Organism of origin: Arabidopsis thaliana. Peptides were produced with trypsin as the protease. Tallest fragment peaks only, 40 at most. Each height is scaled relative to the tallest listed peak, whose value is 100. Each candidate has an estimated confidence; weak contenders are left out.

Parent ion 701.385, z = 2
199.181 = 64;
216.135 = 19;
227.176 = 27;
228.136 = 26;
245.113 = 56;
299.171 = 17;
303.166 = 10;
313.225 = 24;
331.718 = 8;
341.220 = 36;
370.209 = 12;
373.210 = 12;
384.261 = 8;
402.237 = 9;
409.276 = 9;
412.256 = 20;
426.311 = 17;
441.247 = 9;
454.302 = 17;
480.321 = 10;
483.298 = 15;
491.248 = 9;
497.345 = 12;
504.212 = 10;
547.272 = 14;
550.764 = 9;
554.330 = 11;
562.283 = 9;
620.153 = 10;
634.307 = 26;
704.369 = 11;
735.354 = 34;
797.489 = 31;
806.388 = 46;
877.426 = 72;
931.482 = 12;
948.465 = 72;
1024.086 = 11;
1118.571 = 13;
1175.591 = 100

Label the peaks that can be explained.
  245.113 y2 +PE
  373.210 y3 +K
  547.272 y5 +SS
  634.307 y6 +S
  735.354 y7 +T
  806.388 y8 +A
  877.426 y9 +A
  948.465 y10 +A
  1118.571 y12 +GL
  1175.591 y13 +G
  227.176 b2 +LL
  341.220 b4 +GG
  454.302 b5 +L
  199.181 a2
  313.225 a4
  426.311 a5
  216.135 int SK
  228.136 int LGG
  299.171 int GGLA
  303.166 int SSK

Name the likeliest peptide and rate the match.
1) LLGGLAAATSSSKPE | very strong

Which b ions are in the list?
b2, b4 and b5.